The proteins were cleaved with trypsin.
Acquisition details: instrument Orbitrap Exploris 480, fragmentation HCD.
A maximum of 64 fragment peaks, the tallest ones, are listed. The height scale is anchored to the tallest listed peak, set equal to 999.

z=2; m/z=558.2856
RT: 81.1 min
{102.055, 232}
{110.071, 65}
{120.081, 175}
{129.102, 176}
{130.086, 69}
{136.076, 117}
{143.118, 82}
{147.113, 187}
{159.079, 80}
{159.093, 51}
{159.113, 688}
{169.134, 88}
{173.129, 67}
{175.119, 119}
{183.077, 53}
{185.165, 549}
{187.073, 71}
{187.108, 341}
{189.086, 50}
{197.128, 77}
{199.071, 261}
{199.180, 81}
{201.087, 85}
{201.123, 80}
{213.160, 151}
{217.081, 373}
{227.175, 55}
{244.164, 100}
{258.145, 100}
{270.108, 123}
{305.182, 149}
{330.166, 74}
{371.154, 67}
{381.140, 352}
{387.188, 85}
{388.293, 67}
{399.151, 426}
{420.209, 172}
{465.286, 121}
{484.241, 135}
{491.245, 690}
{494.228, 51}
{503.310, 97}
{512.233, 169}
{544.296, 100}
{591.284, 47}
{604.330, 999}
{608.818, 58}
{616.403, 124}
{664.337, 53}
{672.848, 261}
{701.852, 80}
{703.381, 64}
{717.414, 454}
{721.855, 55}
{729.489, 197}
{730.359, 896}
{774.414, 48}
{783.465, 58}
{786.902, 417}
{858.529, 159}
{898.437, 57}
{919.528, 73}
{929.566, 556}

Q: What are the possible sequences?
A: (-17.03)-QASEIIADSAK
Estimated probability: 0.99
Other candidates: none found

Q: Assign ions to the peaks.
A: 147.113 = y1 | 305.182 = y3 | 420.209 = y4 | 491.245 = y5 | 604.330 = y6 | 717.414 = y7 | 183.077 = b2 | 270.108 = b3 | 399.151 = b4 | 512.233 = b5 | 129.102 = y1-H2O | 130.086 = y1-NH3 | 201.123 = y2-NH3 | 381.140 = b4-H2O | 494.228 = b5-H2O | 371.154 = a4 | 484.241 = a5 | 330.166 = int SEI | 387.188 = int IADS | 102.055 = imm. E

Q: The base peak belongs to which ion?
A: m/z 604.330 represents y6, namely the last 6 residues (IADSAK), charge 1+.